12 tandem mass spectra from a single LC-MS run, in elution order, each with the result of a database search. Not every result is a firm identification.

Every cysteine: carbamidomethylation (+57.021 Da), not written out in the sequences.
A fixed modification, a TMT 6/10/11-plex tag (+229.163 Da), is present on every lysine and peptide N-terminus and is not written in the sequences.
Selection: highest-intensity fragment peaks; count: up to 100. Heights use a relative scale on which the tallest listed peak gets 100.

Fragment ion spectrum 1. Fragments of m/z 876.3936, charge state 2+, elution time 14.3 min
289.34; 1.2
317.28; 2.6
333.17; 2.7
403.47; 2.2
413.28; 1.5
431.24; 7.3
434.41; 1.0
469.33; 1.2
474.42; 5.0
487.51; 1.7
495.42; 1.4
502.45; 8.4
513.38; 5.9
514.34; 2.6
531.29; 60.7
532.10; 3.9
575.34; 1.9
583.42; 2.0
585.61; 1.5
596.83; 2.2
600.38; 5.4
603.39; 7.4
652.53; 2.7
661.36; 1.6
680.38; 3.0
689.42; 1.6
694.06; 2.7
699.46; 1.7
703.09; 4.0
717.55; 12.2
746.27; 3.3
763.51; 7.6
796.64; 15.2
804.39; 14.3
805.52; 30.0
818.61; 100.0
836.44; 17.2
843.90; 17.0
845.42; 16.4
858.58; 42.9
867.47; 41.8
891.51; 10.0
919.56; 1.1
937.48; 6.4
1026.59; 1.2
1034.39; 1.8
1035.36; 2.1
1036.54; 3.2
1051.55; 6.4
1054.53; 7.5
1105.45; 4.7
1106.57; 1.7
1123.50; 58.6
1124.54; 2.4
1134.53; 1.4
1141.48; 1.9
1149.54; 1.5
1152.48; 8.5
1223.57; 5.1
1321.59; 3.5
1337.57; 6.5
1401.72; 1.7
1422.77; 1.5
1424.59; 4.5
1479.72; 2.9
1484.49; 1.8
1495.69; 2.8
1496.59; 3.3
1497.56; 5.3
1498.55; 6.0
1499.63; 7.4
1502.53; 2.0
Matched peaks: b1 317.28 | y3 333.17 | b2-H2O 413.28 | b2 431.24 | a3 474.42 | b3 502.45 | y5-H2O 513.38 | y5 531.29 | y5+i 532.10 | y6-H3PO4 600.38 | b4 603.39 | y6-H2O 680.38 | b5 717.55 | y7-H3PO4 763.51 | b6 804.39 | precursor-H2O(2+) 867.47 | b7 891.51 | y9-H3PO4 937.48 | y9 1035.36 | b8-H2O 1036.54 | y10-H3PO4 1051.55 | b8 1054.53 | b9-H3PO4 1123.50 | b9-H3PO4+i 1124.54 | y11-H3PO4 1152.48 | y12-H3PO4 1223.57 | y13-H3PO4 1337.57 | b12-H3PO4 1422.77 | b13-H3PO4 1479.72
Top hit: SNATNSSYS(ph)PTTGR (probable)
Molecular formula: C65[13C]4H112N20[15N]O30P
Backbone bonds with an ion: 10 of 13

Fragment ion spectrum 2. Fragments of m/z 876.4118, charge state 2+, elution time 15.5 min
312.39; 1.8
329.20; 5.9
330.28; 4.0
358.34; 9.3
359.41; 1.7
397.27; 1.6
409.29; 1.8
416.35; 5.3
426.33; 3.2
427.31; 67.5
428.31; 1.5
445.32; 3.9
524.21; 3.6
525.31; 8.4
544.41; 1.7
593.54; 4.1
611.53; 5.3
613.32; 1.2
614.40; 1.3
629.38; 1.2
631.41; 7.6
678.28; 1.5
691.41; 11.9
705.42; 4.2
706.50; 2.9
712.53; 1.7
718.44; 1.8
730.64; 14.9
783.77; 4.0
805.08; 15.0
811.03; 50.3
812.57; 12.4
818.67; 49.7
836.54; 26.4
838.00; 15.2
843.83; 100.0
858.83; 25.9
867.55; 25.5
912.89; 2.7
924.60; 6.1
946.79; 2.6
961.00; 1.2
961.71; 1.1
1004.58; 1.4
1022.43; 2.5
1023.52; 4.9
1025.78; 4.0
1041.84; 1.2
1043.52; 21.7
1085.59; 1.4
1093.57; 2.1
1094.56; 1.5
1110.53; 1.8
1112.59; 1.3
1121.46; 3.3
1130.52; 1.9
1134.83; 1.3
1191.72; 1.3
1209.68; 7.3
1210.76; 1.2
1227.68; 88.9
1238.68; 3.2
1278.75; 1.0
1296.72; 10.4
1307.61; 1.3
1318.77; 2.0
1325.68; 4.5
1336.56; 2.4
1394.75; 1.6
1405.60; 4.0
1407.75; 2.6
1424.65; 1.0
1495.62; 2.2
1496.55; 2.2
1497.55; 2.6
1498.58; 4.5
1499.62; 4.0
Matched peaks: y3 329.20 | b1 358.34 | b1+i 359.41 | y4 416.35 | b2-H3PO4 427.31 | b2-H3PO4+i 428.31 | b2 525.31 | y5 544.41 | b4-H3PO4 611.53 | y6 631.41 | b4-H2O 691.41 | y7 730.64 | precursor-H2O(2+) 867.55 | b7-H3PO4 924.60 | b7 1022.43 | b8-H3PO4 1023.52 | y10 1043.52 | a8 1093.57 | b8 1121.46 | y12-H2O 1209.68 | y12-H2O+i 1210.76 | y12 1227.68 | b10-H3PO4 1238.68 | y13-H3PO4 1296.72 | b10-H2O 1318.77 | b11-H3PO4 1325.68 | b10 1336.56 | b11-H2O 1405.60
Top hit: QS(ph)PSPSEVSQSPGR (uncertain) / QSPS(ph)PSEVSQSPGR (uncertain)

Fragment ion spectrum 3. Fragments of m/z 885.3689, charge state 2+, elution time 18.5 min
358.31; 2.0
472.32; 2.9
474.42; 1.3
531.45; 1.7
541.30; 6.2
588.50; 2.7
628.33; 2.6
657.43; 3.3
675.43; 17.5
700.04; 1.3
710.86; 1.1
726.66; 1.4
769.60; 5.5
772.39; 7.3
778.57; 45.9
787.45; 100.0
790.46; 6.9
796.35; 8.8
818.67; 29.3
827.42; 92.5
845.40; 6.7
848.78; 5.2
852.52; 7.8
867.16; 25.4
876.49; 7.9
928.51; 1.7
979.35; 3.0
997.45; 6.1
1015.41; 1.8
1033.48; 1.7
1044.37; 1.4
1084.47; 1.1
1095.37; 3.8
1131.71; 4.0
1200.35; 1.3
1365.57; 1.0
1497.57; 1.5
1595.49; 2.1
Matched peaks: b1 358.31 | b2 472.32 | y4 474.42 | y5 531.45 | b3-H3PO4 541.30 | y6 588.50 | b4-H3PO4 628.33 | y7-H2O 657.43 | y7 675.43 | y8-H2O 772.39 | y8 790.46 | b5-NH3 796.35 | precursor-H2O(2+) 876.49 | b7-H3PO4 997.45 | y11-H3PO4 1033.48 | b8-H3PO4 1084.47 | b7 1095.37 | b11-H2O 1365.57
Top hit: QNS(ph)SSS(ph)DSGGSIVR (uncertain) / QNS(ph)SS(ph)SDSGGSIVR (outside chance)

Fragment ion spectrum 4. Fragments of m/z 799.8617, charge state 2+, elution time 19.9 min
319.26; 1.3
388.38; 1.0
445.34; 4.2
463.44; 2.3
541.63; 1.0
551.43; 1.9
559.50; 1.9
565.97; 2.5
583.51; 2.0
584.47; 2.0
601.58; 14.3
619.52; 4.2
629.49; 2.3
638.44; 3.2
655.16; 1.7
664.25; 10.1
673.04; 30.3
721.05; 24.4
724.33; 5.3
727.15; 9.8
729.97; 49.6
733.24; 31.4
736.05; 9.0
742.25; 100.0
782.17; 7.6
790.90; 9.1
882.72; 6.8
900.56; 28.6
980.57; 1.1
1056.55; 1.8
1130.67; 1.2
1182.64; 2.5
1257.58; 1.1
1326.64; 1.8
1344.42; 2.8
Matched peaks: y5-H3PO4 445.34 | b10(2+) 629.49 | b11-H3PO4(2+) 664.25 | precursor-H2O(2+) 790.90 | b6 900.56 | b7 1056.55 | b9-H2O 1182.64 | b10 1257.58 | b11-H3PO4 1326.64
Top hit: SSFFSDRGSGS(ph)R (uncertain) / SSFFSDRGS(ph)GSR (outside chance) / SSFFS(ph)DRGSGSR (outside chance)

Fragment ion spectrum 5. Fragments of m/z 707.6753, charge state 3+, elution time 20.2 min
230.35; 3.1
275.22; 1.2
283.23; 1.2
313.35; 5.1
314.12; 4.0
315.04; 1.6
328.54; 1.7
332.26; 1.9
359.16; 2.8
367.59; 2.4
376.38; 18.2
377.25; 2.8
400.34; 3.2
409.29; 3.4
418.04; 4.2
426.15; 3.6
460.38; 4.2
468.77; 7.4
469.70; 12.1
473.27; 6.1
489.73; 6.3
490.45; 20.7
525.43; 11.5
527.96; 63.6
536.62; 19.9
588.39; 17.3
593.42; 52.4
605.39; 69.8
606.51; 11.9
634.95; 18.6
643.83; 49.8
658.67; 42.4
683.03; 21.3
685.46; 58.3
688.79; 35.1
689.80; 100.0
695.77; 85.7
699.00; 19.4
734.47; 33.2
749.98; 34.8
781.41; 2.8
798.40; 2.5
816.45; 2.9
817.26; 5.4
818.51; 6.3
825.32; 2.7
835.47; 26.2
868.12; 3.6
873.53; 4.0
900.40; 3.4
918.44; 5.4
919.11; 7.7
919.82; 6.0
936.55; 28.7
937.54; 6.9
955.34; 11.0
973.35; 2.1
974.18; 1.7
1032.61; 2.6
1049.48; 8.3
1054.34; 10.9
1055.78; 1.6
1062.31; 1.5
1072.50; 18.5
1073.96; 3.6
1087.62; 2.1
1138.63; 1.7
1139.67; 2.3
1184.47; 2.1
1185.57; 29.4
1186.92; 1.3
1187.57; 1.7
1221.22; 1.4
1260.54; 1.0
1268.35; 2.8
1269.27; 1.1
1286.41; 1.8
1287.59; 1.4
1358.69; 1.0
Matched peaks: y1 376.38 | y1+i 377.25 | y6(2+) 468.77 | y2-NH3 473.27 | y2 490.45 | y7(2+) 525.43 | b8-H2O(2+) 527.96 | b8(2+) 536.62 | y3-NH3 588.39 | b9(2+) 593.42 | y3 605.39 | y3+i 606.51 | b10-H2O(2+) 634.95 | b10(2+) 643.83 | b11-H2O(2+) 685.46 | y4 734.47 | b12-H2O(2+) 749.98 | b5-H2O 781.41 | b13(2+) 816.45 | y5-NH3 818.51 | y5 835.47 | b14(2+) 873.53 | y6-H2O 918.44 | y6 936.55 | y6+i 937.54 | b7-H2O 955.34 | b7 973.35 | y7-NH3 1032.61 | y7 1049.48 | b8 1072.50 | b9-H3PO4 1087.62 | b9 1185.57
Top hit: SNS(ph)NSSSVITTEDNK (uncertain) / SNSNS(ph)SSVITTEDNK (outside chance) / S(ph)NSNSSSVITTEDNK (outside chance)

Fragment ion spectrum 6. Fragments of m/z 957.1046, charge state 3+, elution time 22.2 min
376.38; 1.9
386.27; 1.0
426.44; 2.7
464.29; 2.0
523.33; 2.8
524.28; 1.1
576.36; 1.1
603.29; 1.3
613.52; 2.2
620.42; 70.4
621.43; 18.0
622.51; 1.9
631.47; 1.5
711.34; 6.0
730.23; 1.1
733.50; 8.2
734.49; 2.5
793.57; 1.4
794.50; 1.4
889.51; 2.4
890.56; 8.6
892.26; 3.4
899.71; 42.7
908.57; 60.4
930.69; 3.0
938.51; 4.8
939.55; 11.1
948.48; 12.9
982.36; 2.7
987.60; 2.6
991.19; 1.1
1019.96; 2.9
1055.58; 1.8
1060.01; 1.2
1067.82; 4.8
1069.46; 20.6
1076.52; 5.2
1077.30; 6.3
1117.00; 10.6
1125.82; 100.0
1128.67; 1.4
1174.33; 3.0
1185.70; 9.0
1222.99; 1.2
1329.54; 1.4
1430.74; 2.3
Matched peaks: y4 426.44 | y5 523.33 | y5+i 524.28 | y6 620.42 | y6+i 621.43 | y7 733.50 | y7+i 734.49 | y9 889.51 | b6-H2O 908.57 | b15-H2O(2+) 938.51 | b18-H3PO4(2+) 1019.96 | b19-H3PO4(2+) 1076.52 | b19(2+) 1125.82 | a11 1430.74
Top hit: HAASYS(ph)SDSENQGSYSGVIPPPPGR (outside chance) / HAAS(ph)YSSDSENQGSYSGVIPPPPGR (outside chance) / HAASYSSDS(ph)ENQGSYSGVIPPPPGR (outside chance) / HAASYSS(ph)DSENQGSYSGVIPPPPGR (outside chance)

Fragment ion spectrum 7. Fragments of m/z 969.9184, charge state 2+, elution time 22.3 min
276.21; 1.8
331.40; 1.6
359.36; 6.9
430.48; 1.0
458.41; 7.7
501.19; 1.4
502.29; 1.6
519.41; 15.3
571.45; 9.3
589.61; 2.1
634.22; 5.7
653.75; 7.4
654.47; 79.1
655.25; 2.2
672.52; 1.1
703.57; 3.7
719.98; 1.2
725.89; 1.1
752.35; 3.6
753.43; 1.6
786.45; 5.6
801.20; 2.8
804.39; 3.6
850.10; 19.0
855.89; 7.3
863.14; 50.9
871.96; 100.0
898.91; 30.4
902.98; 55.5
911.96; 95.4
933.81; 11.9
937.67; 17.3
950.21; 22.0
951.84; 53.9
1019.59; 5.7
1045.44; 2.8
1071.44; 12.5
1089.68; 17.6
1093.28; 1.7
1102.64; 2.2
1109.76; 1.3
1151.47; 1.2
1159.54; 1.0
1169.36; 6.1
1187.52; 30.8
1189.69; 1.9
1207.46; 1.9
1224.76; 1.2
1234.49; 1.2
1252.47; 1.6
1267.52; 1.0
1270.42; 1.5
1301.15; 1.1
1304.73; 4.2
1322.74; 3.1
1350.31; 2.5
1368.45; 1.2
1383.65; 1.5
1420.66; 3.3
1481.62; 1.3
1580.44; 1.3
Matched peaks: y2 276.21 | b1 359.36 | b2 458.41 | y4 519.41 | b3 571.45 | y5 634.22 | b4-H3PO4 654.47 | y6-H3PO4 703.57 | b4 752.35 | b4+i 753.43 | y6 801.20 | y7-H3PO4 804.39 | b6 950.21 | b7-H2O 1019.59 | y10-H3PO4 1089.68 | y10-H2O 1169.36 | y10 1187.52 | b10-H3PO4 1322.74 | y12-H3PO4 1383.65 | b10 1420.66
Top hit: EVLT(ph)PTSTS(ph)DNETR (uncertain) / EVLT(ph)PTS(ph)TSDNETR (outside chance) / EVLTPTS(ph)TS(ph)DNETR (outside chance) / EVLT(ph)PTST(ph)SDNETR (outside chance)

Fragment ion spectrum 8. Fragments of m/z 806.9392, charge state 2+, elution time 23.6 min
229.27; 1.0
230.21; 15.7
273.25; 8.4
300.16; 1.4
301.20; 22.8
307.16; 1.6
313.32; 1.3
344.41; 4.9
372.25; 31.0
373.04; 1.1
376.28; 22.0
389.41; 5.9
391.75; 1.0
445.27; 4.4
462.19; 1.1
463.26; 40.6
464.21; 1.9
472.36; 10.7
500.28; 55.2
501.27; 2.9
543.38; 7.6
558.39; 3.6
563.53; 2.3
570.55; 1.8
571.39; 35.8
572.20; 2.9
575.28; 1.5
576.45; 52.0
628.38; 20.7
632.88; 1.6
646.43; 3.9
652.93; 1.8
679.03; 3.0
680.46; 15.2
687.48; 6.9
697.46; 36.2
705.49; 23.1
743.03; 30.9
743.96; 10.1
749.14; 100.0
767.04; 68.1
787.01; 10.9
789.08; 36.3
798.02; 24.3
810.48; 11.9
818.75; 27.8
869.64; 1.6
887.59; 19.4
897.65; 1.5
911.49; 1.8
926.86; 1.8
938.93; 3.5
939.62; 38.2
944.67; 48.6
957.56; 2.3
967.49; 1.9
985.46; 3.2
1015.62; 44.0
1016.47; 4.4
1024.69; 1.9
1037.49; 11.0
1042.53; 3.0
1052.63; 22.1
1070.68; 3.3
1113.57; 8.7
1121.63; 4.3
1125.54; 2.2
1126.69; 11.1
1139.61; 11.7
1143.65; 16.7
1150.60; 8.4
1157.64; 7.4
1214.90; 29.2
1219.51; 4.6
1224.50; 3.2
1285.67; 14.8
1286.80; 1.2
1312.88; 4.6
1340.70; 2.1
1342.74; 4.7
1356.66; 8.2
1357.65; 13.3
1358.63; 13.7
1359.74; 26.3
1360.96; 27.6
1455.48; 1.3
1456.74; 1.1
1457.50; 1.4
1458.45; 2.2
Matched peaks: a1 273.25 | b1 301.20 | a2 344.41 | b2 372.25 | y1 376.28 | y2-H2O 445.27 | y2 463.26 | y2+i 464.21 | a3 472.36 | b3 500.28 | b3+i 501.27 | a4 543.38 | y3-H2O 558.39 | b4 571.39 | b4+i 572.20 | y3 576.45 | b5 628.38 | y4-H2O 687.48 | b6-H3PO4 697.46 | y4 705.49 | precursor-H2O(2+) 798.02 | b7-H3PO4 810.48 | y6-H3PO4 887.59 | b8-H3PO4 939.62 | y7-H3PO4 944.67 | y6-H2O 967.49 | y6 985.46 | y8-H3PO4 1015.62 | y8-H3PO4+i 1016.47 | b8 1037.49 | y7 1042.53 | b9-H3PO4 1052.63 | y8 1113.57 | b10-H3PO4 1139.61 | y9-H3PO4 1143.65 | b9 1150.60 | b10-H2O 1219.51
Top hit: AAQAGS(ph)LEISK (secure)
Molecular formula: C61[13C]8H120N15[15N]2O24P
Backbone bonds with an ion: 9 of 10

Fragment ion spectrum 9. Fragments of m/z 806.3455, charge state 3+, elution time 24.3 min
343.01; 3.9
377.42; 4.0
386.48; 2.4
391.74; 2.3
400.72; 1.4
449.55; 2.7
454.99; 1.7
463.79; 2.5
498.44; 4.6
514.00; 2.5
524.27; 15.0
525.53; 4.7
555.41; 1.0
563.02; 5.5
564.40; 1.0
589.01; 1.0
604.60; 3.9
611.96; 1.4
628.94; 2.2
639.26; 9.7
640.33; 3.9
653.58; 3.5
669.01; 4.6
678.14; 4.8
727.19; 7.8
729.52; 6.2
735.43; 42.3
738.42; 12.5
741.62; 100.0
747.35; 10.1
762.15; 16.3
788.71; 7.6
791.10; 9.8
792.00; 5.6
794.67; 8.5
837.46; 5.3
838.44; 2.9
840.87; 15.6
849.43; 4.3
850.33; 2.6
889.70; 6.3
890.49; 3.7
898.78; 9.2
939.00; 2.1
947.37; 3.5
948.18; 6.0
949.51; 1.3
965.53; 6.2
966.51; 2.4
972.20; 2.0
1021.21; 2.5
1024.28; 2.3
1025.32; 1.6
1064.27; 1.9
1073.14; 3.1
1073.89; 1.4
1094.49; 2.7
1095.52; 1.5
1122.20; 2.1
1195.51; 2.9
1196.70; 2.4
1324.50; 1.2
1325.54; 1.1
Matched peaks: b5-H3PO4(2+) 386.48 | b4(2+) 391.74 | b6(2+) 463.79 | b7-H3PO4(2+) 498.44 | y4 524.27 | b8-H3PO4(2+) 563.02 | y5 639.26 | y5+i 640.33 | y6 738.42 | b11-H3PO4(2+) 741.62 | b11(2+) 791.10 | y7 837.46 | y7+i 838.44 | b14-H3PO4(2+) 898.78 | y8 965.53 | y8+i 966.51 | b17-H3PO4(2+) 1073.14 | y9 1094.49 | y9+i 1095.52 | b17(2+) 1122.20 | y10 1195.51 | y10+i 1196.70
Top hit: QTRS(ph)SGS(ph)ETEQVVDFSDR (uncertain) / QTRS(ph)S(ph)GSETEQVVDFSDR (outside chance) / QT(ph)RSSGS(ph)ETEQVVDFSDR (outside chance) / QTRSS(ph)GS(ph)ETEQVVDFSDR (outside chance)

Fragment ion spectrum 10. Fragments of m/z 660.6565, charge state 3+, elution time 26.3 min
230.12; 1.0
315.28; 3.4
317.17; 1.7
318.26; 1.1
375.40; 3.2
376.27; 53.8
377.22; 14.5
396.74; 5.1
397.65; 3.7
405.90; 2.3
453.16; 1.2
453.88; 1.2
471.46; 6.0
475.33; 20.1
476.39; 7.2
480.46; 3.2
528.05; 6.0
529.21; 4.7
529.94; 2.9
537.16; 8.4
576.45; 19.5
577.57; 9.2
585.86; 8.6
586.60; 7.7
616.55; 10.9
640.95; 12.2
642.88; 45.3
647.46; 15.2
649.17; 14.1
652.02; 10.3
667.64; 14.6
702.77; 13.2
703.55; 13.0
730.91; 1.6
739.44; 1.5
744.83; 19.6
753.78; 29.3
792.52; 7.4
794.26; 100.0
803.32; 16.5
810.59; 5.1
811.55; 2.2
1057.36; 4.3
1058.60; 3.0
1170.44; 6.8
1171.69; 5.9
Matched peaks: b1 317.17 | y1 376.27 | y1+i 377.22 | y5(2+) 405.90 | y2 475.33 | y2+i 476.39 | b7-H3PO4(2+) 480.46 | b8-H3PO4(2+) 537.16 | y3 576.45 | y3+i 577.57 | b8(2+) 585.86 | y4 647.46 | b9(2+) 667.64 | b10(2+) 702.77 | b11(2+) or b12-H3PO4(2+) 753.78 | y5-H2O 792.52 | b12-H2O(2+) 794.26 | b12(2+) 803.32 | y5 810.59 | y5+i 811.55 | b7 1057.36 | b8 1170.44
Top hit: SPSS(ph)CNDLYATVK (uncertain) / SPS(ph)SCNDLYATVK (outside chance) / S(ph)PSSCNDLYATVK (outside chance)

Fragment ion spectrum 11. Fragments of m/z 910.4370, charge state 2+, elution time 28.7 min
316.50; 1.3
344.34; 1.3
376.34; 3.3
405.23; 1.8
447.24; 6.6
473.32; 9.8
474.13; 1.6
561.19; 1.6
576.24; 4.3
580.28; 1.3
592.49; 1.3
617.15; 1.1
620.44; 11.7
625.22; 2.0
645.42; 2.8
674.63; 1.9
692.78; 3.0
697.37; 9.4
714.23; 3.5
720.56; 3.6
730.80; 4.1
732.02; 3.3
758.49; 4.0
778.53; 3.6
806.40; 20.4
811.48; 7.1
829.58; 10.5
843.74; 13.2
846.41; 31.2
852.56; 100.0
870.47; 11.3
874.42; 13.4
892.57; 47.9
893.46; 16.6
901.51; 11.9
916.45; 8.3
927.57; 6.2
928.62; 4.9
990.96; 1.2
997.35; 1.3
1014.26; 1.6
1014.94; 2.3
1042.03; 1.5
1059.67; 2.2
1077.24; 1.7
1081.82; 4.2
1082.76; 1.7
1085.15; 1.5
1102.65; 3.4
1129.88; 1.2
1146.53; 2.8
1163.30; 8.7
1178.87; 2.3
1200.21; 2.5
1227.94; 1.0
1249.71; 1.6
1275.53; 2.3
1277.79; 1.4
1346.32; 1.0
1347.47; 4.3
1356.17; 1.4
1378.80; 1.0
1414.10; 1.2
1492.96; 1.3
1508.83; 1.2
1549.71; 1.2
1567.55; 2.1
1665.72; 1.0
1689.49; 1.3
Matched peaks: y1 376.34 | y2 447.24 | b2 473.32 | b2+i 474.13 | y3 576.24 | b3 620.44 | y9-H3PO4(2+) 625.22 | y4-H3PO4 645.42 | a4 778.53 | b4 806.40 | y6-H3PO4 829.58 | precursor-H2O(2+) 901.51 | y7-H3PO4 916.45 | y6 927.57 | b7-H2O 1059.67 | y8-H3PO4 1102.65 | b8-H3PO4 1146.53 | y9-H3PO4 1249.71 | b9-H3PO4 1275.53 | y9 1347.47 | y10-H3PO4 1378.80
Top hit: NEFWSPSS(ph)EAK (probable) / NEFWSPS(ph)SEAK (outside chance)
Molecular formula: C73[13C]8H121N16[15N]2O27P
Backbone bonds with an ion: 7 of 10

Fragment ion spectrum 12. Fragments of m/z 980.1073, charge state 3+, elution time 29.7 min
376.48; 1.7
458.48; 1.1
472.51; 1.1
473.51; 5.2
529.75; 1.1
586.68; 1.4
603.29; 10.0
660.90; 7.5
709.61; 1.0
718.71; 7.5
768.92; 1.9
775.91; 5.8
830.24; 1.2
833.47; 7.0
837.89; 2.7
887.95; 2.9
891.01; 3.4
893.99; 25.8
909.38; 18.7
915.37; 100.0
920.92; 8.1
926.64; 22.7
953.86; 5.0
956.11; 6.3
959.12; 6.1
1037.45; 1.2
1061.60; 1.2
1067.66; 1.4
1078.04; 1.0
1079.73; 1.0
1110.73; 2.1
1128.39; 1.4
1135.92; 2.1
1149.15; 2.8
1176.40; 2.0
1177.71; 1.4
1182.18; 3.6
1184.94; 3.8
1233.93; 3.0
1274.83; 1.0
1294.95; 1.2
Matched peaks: y2 473.51 | y6(2+) 603.29 | y9(2+) 775.91 | y4-NH3 926.64 | y13-H3PO4(2+) 953.86 | b8-H3PO4 1176.40 | b16-H3PO4(2+) 1184.94
Top hit: VEM(ox)YS(ph)GS(ph)DDDDDFNKLPK (favoured) / VEM(ox)Y(ph)SGS(ph)DDDDDFNKLPK (outside chance) / VEM(ox)Y(ph)S(ph)GSDDDDDFNKLPK (outside chance)

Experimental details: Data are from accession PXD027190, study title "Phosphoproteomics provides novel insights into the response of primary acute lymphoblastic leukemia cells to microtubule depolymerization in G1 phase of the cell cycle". The sample under study is from Homo sapiens. Proteins were digested with trypsin. Recorded on Orbitrap Fusion Lumos. Fragment m/z values are accurate only to about 0.5.